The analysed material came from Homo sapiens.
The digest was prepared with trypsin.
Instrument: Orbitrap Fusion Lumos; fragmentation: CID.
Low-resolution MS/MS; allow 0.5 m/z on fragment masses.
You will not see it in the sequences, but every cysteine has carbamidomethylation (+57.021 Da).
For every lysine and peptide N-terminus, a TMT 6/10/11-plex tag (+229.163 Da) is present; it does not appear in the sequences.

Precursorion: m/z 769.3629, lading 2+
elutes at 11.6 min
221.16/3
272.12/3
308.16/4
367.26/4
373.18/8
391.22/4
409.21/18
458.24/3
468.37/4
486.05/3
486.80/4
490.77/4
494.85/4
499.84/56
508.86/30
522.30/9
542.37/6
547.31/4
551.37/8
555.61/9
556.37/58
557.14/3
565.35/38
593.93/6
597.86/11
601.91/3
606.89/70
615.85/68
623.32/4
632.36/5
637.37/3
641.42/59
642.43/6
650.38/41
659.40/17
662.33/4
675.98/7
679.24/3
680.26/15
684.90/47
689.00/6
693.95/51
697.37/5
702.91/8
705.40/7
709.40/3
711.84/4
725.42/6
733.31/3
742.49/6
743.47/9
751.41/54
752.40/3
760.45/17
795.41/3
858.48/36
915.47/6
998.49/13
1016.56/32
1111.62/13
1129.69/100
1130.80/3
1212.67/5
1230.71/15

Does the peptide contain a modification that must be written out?
No reportable modification.

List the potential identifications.
- HTSSTDGTITSSD: confident, 99%

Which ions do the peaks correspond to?
221.16 = y2, 308.16 = y3, 409.21 = y4, 522.30 = y5, 623.32 = y6, 680.26 = y7, 795.41 = y8, 367.26 = b1, 468.37 = b2, 642.43 = b4, 743.47 = b5, 858.48 = b6, 915.47 = b7, 1016.56 = b8, 508.86 = b8^2+, 1129.69 = b9, 565.35 = b9^2+, 1230.71 = b10, 615.85 = b10^2+, 659.40 = b11^2+, 391.22 = y4-H2O, 662.33 = y7-H2O, 725.42 = b5-H2O, 998.49 = b8-H2O, 1111.62 = b9-H2O, 1212.67 = b10-H2O, 760.45 = prec-H2O^2+, 1130.80 = b9 iso1

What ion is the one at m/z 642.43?
The peak at m/z 642.43 is the ion b4, which here means the first 4 residues (HTSS), charge 1+.

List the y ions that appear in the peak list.
y2, y3, y4, y5, y6, y7 and y8.